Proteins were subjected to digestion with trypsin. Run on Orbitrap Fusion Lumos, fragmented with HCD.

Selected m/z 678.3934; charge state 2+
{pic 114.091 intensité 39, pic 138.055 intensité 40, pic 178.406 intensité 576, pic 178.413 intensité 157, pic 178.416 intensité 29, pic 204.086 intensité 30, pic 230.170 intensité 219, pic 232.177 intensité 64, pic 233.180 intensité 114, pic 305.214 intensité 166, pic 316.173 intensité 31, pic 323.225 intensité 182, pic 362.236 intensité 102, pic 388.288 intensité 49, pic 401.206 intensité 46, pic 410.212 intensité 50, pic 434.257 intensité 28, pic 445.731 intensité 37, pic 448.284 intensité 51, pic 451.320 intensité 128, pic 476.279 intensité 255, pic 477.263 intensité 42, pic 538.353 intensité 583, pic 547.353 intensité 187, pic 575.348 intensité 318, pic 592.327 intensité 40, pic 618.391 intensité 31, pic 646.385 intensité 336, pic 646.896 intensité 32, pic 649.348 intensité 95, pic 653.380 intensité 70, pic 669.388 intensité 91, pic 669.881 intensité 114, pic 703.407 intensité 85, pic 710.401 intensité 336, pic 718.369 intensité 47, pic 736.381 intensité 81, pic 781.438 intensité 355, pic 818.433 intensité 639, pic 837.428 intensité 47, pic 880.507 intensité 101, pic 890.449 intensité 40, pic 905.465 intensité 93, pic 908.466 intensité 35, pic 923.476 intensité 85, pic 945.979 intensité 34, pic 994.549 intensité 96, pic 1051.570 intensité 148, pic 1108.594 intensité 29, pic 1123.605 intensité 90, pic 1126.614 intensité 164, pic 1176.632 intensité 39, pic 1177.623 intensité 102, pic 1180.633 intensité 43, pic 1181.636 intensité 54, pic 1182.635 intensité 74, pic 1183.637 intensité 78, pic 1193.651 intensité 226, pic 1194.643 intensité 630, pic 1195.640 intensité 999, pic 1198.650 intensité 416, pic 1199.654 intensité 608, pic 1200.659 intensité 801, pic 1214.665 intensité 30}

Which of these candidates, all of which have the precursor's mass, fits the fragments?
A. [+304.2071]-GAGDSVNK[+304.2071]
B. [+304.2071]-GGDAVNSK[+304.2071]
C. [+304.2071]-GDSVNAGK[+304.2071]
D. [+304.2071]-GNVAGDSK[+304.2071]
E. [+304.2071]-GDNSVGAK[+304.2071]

D, which is [+304.2071]-GNVAGDSK[+304.2071]. The counts of b and y ions that match are 4 for A, 6 for B, 5 for C, 14 for D and 5 for E.

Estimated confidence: very high, 99%
What each peak is: 818.433: b6 | 538.353: y2 | 781.438: y5 | 710.401: y4 | 646.385: b4 | 575.348: b3 | 476.279: b2 | 547.353: a3 | 305.214: tag ion | 451.320: y1 | 669.881: parent-NH3²⁺ | 362.236: b1 | 880.507: y6 | 994.549: y7 | 905.465: b7 | 669.388: parent-H2O²⁺ | 703.407: b5 | 653.380: y3 | 448.284: a2 | 618.391: a4